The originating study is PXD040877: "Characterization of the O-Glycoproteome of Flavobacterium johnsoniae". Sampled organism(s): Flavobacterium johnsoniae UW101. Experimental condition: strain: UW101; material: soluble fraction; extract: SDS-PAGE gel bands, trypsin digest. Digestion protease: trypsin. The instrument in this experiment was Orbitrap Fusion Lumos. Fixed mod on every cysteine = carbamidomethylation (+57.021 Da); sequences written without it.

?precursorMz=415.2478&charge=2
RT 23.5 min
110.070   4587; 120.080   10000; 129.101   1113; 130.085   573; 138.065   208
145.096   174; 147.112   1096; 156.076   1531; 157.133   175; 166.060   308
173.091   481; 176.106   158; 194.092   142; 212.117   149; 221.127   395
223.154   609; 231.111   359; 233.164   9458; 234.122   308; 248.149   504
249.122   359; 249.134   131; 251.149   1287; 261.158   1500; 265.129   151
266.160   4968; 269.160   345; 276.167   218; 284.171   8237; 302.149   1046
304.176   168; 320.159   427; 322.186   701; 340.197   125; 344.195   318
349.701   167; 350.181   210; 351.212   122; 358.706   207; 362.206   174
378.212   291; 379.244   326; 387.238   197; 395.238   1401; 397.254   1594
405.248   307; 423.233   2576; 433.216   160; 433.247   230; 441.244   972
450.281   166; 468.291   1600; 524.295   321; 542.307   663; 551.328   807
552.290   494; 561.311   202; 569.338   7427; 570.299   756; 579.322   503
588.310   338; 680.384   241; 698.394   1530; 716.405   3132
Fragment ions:
147.112 y1 +K
284.171 y2 +H
397.254 y3 +I
468.291 y4 +A
569.338 y5 +T
716.405 y6 +F
358.706 y6^2
261.158 b2 +LF
362.206 b3 +T
433.247 b4 +A
129.101 y1-H2O
130.085 y1-NH3
266.160 y2-H2O
379.244 y3-H2O
450.281 y4-H2O
551.328 y5-H2O
276.167 y5-H2O^2
698.394 y6-H2O
349.701 y6-H2O^2
344.195 b3-H2O
233.164 a2
405.248 a4
145.096 internal TA-CO
173.091 internal TA
221.127 internal FT-CO
223.154 internal IH-CO
231.111 internal FT-H2O
249.122 internal FT
251.149 internal IH
302.149 internal FTA-H2O
320.159 internal FTA
322.186 internal AIH
423.233 internal TAIH
110.070 H immonium
120.080 F immonium
Assignment: LFTAIHK
Certainty: firm
Modified residues: none; Chemical formula: C40H64N10O9; Error: -5.7 ppm; Share of listed intensity explained: 86%; Bond coverage: 6 of 6; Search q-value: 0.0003; Source protein: GMP reductase (guaC, A5FEF2); Location: 71-77; Species: Flavobacterium johnsoniae; Neutral mass: 828.481 Da; Order not shown by the fragments: none